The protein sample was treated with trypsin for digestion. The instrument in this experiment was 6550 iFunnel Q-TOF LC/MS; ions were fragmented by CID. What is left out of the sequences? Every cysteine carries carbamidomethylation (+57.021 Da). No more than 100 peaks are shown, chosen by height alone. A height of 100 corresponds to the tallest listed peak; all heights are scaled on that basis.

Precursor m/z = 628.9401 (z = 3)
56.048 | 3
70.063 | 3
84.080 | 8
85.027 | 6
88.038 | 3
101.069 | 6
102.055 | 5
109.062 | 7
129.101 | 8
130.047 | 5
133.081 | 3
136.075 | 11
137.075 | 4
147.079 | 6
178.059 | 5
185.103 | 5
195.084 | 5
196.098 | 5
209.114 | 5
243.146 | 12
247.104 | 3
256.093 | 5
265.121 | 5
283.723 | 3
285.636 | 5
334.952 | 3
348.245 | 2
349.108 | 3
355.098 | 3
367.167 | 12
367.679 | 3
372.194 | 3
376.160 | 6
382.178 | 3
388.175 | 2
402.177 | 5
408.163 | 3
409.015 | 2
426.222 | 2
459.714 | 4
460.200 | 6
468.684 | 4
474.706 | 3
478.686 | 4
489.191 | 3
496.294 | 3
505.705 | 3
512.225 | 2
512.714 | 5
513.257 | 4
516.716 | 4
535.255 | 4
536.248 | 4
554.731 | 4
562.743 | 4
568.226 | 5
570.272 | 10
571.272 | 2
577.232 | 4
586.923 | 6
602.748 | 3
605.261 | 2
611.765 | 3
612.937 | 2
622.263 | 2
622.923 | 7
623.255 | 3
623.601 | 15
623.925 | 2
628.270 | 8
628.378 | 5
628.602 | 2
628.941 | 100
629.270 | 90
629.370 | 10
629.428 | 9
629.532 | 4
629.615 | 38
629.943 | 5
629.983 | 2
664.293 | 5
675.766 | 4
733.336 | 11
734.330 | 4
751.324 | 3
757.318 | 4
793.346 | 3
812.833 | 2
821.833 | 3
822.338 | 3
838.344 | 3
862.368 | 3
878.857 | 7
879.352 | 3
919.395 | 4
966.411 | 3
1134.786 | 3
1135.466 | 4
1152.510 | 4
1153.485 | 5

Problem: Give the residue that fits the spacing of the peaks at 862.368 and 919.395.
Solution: It works out to 57.027, which fits glycine (G) (residue mass 57.021).

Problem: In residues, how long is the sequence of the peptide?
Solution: 17 residues in total.

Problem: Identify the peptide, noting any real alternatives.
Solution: KNEYESSQGEHGSGYGR 99%

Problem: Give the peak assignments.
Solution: {"733.34": "y7", "367.17": "y7(2+)", "862.37": "y8", "919.40": "y9", "460.20": "y9(2+)", "757.32": "y14(2+)", "821.83": "y15(2+)", "878.86": "y16(2+)", "243.15": "b2", "372.19": "b3", "535.26": "b4", "664.29": "b5", "751.32": "b6", "376.16": "b6(2+)", "838.34": "b7", "966.41": "b8", "512.23": "b9(2+)", "602.75": "y12-NH3(2+)", "812.83": "y15-H2O(2+)", "474.71": "b8-H2O(2+)", "1135.47": "b10-NH3", "568.23": "b10-NH3(2+)", "622.92": "prec-H2O(3+)", "628.94": "prec(3+)", "84.08": "immonium K-NH3", "101.07": "immonium Q", "102.06": "immonium E", "136.08": "immonium Y", "623.26": "prec-H2O(3+) iso1", "629.27": "prec(3+) iso1", "822.34": "y15(2+) iso1", "879.35": "y16(2+) iso1"}

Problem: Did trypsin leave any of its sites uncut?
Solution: missed=1; after K1.

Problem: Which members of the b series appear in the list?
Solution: b2, b3, b4, b5, b6, b7, b8 and b9.

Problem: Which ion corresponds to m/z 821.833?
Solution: m/z 821.833 is y15(2+): the last 15 residues (EYESSQGEHGSGYGR), charge 2+.